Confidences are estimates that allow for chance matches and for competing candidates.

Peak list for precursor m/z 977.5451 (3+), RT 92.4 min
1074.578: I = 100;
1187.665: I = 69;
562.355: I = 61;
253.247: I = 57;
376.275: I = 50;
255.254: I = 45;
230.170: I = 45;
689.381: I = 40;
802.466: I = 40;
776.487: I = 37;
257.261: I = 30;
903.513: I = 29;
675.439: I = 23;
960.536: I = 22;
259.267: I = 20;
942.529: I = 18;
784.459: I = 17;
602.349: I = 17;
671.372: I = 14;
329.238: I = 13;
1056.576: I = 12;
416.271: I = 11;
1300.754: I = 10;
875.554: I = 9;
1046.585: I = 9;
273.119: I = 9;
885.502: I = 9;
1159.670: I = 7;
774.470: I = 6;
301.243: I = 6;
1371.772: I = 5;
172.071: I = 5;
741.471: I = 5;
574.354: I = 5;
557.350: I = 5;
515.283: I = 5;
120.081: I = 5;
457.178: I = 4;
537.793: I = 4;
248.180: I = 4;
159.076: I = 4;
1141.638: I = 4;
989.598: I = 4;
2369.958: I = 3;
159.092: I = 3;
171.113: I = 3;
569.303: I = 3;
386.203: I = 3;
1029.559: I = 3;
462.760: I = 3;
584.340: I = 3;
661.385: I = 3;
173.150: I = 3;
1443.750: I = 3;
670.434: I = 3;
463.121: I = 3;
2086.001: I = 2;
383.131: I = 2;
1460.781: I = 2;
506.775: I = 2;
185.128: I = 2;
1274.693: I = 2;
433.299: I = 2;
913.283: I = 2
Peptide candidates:
1) [TMT6plex]-VSWSLTGNILAVADGNNNVTLWK[TMT6plex] (confidence 99%)
Mods: a TMT 6/10/11-plex tag on the N-terminus and a TMT 6/10/11-plex tag on K23 | Elemental formula: C127[13C]8H214N32[15N]2O38 | Matched intensity: 77% | Bonds covered: 18 of 22 | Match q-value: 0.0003 | Taxon: Pisum sativum | Measured neutral mass: 2929.613 Da | Residues the ladder does not order: A13-N17
Peak identities:
1074.578: I = 100 (b8);
1187.665: I = 69 (b9);
562.355: I = 61 (y2);
253.247: I = 57 (unassigned);
376.275: I = 50 (y1);
255.254: I = 45 (unassigned);
230.170: I = 45 (cleaved tag);
689.381: I = 40 (b4);
802.466: I = 40 (b5);
776.487: I = 37 (y4);
257.261: I = 30 (unassigned);
903.513: I = 29 (b6);
675.439: I = 23 (y3);
960.536: I = 22 (b7);
259.267: I = 20 (unassigned);
942.529: I = 18 (b7-H2O);
784.459: I = 17 (b5-H2O);
602.349: I = 17 (b3);
671.372: I = 14 (b4-H2O);
329.238: I = 13 (b1);
1056.576: I = 12 (b8-H2O);
416.271: I = 11 (b2);
1300.754: I = 10 (b10);
875.554: I = 9 (y5);
1046.585: I = 9 (a8);
273.119: I = 9 (internal-TGN);
885.502: I = 9 (b6-H2O);
1159.670: I = 7 (a9);
774.470: I = 6 (a5);
301.243: I = 6 (a1);
1371.772: I = 5 (b11);
172.071: I = 5 (internal-GN);
741.471: I = 5 (unassigned);
574.354: I = 5 (a3);
557.350: I = 5 (unassigned);
515.283: I = 5 (unassigned);
120.081: I = 5 (unassigned);
457.178: I = 4 (unassigned);
537.793: I = 4 (unassigned);
248.180: I = 4 (unassigned);
159.076: I = 4 (internal-TG);
1141.638: I = 4 (unassigned);
989.598: I = 4 (y6);
2369.958: I = 3 (unassigned);
159.092: I = 3 (imm W);
171.113: I = 3 (internal-AV);
569.303: I = 3 (unassigned);
386.203: I = 3 (internal-LTGN);
1029.559: I = 3 (unassigned);
462.760: I = 3 (unassigned);
584.340: I = 3 (b3-H2O);
661.385: I = 3 (a4);
173.150: I = 3 (unassigned);
1443.750: I = 3 (y11-NH3);
670.434: I = 3 (unassigned);
463.121: I = 3 (unassigned);
2086.001: I = 2 (unassigned);
383.131: I = 2 (unassigned);
1460.781: I = 2 (y11);
506.775: I = 2 (unassigned);
185.128: I = 2 (internal-LA);
1274.693: I = 2 (unassigned);
433.299: I = 2 (unassigned);
913.283: I = 2 (unassigned)

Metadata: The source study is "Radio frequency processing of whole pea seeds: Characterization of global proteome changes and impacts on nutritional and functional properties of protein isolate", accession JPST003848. The origin of the sample is Lathyrus oleraceus subsp. oleraceus. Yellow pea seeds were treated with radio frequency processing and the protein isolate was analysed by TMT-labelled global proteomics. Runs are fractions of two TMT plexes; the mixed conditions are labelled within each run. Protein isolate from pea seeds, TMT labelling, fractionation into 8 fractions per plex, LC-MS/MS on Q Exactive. Experimental condition: material: seed protein isolate. enzyme=trypsin. The experiment used Q Exactive as its mass spectrometer.